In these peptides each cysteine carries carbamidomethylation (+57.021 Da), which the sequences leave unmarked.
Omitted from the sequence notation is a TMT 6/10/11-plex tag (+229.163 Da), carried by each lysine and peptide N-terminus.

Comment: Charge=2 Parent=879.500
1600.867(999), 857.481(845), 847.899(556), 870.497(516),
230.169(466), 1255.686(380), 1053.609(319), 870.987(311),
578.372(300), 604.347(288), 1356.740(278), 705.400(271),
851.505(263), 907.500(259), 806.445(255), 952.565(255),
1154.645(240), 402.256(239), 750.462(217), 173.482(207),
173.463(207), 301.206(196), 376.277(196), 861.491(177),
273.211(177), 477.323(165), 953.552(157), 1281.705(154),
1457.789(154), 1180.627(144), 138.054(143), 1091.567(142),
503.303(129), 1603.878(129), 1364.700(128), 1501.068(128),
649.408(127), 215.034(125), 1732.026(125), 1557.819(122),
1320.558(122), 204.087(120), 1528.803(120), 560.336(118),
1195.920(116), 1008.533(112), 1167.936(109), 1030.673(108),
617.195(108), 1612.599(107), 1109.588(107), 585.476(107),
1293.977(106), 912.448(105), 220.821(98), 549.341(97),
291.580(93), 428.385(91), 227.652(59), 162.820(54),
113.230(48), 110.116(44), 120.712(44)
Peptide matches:
1. ATTTTTTTTATTK | confident
Calculated monoisotopic mass: 1756.9824 Da
Share of listed intensity explained: 50%
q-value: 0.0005
From protein: Uncharacterized protein (CHLRE_07g349200v5, A0A2K3DL49)
Measured neutral mass: 1756.985 Da
Order not shown by the fragments: none
Fragment assignments:
1600.867(999) = unknown, 857.481(845) = unknown, 847.899(556) = unknown, 870.497(516) = parent-H2O(2+),
230.169(466) = cleaved tag, 1255.686(380) = y10, 1053.609(319) = y8, 870.987(311) = parent-NH3(2+),
578.372(300) = y3, 604.347(288) = b4, 1356.740(278) = y11, 705.400(271) = b5,
851.505(263) = y6, 907.500(259) = b7, 806.445(255) = b6, 952.565(255) = unknown,
1154.645(240) = y9, 402.256(239) = b2, 750.462(217) = y5, 173.482(207) = unknown,
173.463(207) = unknown, 301.206(196) = b1, 376.277(196) = y1, 861.491(177) = unknown,
273.211(177) = a1, 477.323(165) = y2, 953.552(157) = unknown, 1281.705(154) = unknown,
1457.789(154) = y12, 1180.627(144) = b10, 138.054(143) = unknown, 1091.567(142) = b9-H2O,
503.303(129) = b3, 1603.878(129) = unknown, 1364.700(128) = b12-H2O, 1501.068(128) = unknown,
649.408(127) = y4, 215.034(125) = unknown, 1732.026(125) = unknown, 1557.819(122) = unknown,
1320.558(122) = unknown, 204.087(120) = unknown, 1528.803(120) = unknown, 560.336(118) = unknown,
1195.920(116) = unknown, 1008.533(112) = b8, 1167.936(109) = unknown, 1030.673(108) = unknown,
617.195(108) = unknown, 1612.599(107) = unknown, 1109.588(107) = b9, 585.476(107) = unknown,
1293.977(106) = unknown, 912.448(105) = unknown, 220.821(98) = unknown, 549.341(97) = unknown,
291.580(93) = unknown, 428.385(91) = unknown, 227.652(59) = unknown, 162.820(54) = unknown,
113.230(48) = unknown, 110.116(44) = unknown, 120.712(44) = unknown

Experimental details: Sample source (organism): Chlamydomonas reinhardtii. Sample conditions: material: extracellular vesicles from culture medium. The digest was prepared with trypsin. These are HCD spectra acquired on Orbitrap Fusion.